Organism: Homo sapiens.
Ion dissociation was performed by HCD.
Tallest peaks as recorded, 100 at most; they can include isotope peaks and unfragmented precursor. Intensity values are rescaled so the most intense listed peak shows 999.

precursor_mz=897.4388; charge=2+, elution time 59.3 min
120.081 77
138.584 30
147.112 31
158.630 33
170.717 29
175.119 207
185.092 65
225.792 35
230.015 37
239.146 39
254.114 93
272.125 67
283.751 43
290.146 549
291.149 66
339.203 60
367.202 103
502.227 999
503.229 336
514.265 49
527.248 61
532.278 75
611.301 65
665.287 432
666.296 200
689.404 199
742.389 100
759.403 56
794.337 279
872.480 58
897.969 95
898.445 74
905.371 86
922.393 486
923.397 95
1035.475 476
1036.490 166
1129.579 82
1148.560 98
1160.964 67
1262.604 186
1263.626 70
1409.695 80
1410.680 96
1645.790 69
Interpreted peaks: y1 +R 175.119, y2 +D 290.146, y4 +PD 502.227, y5 +Y 665.287, y6 +E 794.337, y7 +Q 922.393, y8 +L 1035.475, y9 +L 1148.560, y10 +N 1262.604, b2 +SP 185.092, b3 +S 272.125, b5 +LF 532.278, b7 +NL 759.403, b8 +L 872.480, b10 +QE 1129.579, y7-NH3 905.371, b3-H2O 254.114, b4-H2O 367.202, b5-H2O 514.265, F immonium 120.081, y2 iso1 291.149, y4 iso1 503.229, y5 iso1 666.296, y7 iso1 923.397
First choice: SPSLFNLLQEYPDDR
Chance of being right: 99%
Mods: none
Intensity explained: 78%
Bond coverage: 11 of 14